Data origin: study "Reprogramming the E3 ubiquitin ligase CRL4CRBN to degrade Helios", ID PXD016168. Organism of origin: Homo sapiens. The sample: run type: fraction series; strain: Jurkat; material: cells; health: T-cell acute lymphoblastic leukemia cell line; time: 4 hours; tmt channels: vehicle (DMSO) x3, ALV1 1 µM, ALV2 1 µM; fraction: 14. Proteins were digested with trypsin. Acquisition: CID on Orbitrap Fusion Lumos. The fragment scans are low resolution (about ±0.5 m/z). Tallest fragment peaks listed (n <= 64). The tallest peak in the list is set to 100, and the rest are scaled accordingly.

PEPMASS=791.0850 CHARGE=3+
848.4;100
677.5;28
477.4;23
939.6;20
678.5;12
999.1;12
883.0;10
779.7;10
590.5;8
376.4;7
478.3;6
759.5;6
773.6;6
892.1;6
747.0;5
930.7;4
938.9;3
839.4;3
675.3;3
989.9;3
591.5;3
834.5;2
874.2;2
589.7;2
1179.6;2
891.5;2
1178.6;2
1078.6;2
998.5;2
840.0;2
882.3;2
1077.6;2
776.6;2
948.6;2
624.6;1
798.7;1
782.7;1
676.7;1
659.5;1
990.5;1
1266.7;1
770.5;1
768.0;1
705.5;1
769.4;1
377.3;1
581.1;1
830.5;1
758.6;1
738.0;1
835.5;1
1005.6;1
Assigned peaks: b13++ = 848.4; y4+ = 677.5; y2+ = 477.4; y4+ 13C = 678.5; y3+ = 590.5; y1+ = 376.4; y2+ 13C = 478.3; y5-NH3+ = 759.5; b15-H2O++ = 938.9; y3+ 13C = 591.5; b5+ = 834.5; b14++ = 891.5; b8+ = 1178.6; y1+ 13C = 377.3; b5+ 13C = 835.5
Suggested sequence: (+229.16)-TLNFEDQTSTDNVSITK(+229.16) [secure, 99%]
Molecular formula: C96[13C]8H169N23[15N]2O37 | Error: +0.5 ppm | Bond coverage: 6 of 16 | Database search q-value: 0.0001 | Protein match: Zinc finger C3H1 domain-containing protein (ZFC3H1, O60293) | Species: Homo sapiens | Observed mass: 2370.233 Da | Order not shown by the fragments: T1-E5, D6-T8, S9-V13